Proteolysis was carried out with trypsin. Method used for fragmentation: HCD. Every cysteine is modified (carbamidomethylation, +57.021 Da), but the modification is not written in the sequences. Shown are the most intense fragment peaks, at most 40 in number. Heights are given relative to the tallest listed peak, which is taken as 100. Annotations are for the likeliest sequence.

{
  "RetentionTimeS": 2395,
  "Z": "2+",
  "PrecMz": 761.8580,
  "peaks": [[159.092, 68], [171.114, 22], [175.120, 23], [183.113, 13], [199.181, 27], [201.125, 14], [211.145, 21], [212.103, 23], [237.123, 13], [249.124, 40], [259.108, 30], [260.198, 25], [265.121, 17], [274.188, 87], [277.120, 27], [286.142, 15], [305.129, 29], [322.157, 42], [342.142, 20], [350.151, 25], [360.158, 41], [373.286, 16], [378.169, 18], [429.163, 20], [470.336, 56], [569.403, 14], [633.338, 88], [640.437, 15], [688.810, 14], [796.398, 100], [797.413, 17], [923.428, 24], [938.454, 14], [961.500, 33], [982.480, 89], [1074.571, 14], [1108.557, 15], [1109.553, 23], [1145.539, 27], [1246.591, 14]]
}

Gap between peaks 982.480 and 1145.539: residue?
The two peaks differ by 163.059; this matches tyrosine (Y), residue mass 163.063.

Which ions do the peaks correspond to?
| m/z | ion |
|---|---|
| 175.120 | y1+ |
| 274.188 | y2+ |
| 633.338 | y5+ |
| 796.398 | y6+ |
| 982.480 | y7+ |
| 1145.539 | y8+ |
| 1246.591 | y9+ |
| 277.120 | b2+ |
| 378.169 | b3+ |
| 688.810 | y10-NH3++ |
| 259.108 | b2-H2O+ |
| 360.158 | b3-H2O+ |
| 249.124 | a2+ |
| 237.123 | internal TY-CO |
| 265.121 | internal TY |
| 322.157 | internal YW-CO |
| 350.151 | internal YW |
| 159.092 | imm(W) |

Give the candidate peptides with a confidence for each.
- EFTYWYPFDVR | near certain